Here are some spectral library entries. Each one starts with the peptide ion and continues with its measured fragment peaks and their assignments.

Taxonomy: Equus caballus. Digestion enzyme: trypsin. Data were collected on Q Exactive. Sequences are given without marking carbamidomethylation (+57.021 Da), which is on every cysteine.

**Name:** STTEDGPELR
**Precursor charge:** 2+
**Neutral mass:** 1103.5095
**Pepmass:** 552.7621
102.055	11 "immonium E"
115.087	4
116.071	43
129.102	47
130.086	12
136.076	30
143.081	32
147.113	22
153.066	12
158.092	4 "y1-17"
160.042	7
161.092	36 "a2"
171.076	28 "b2-18"
175.107	4
175.119	22 "y1"
185.092	15
187.144	4
189.087	30 "b2"
202.086	5
203.102	31
210.025	8
213.087	13
215.138	4
220.096	4
226.118	18
227.102	4
231.097	22
236.040	17
239.095	6
244.129	9
247.107	50
254.113	9
261.155	14
265.118	42
272.124	27 "b3-18"
272.171	28
275.102	10
283.140	12
288.202	30 "y2"
292.164	6
301.150	7
318.177	81
328.113	6 "int. TED-18"
344.124	5
346.124	10 "int. TED"
383.156	5
417.176	5
427.160	31
429.211	6
431.260	28
445.171	18
449.716	11 "y8-18^2"
491.235	13
512.248	5
514.297	21 "y4"
532.308	28
534.752	6
537.146	10
571.319	100 "y5"
686.346	76 "y6"
797.380	9 "y7-18"
812.362	28
815.388	37 "y7"
916.435	49 "y8"
//
Posterior probability: 0.99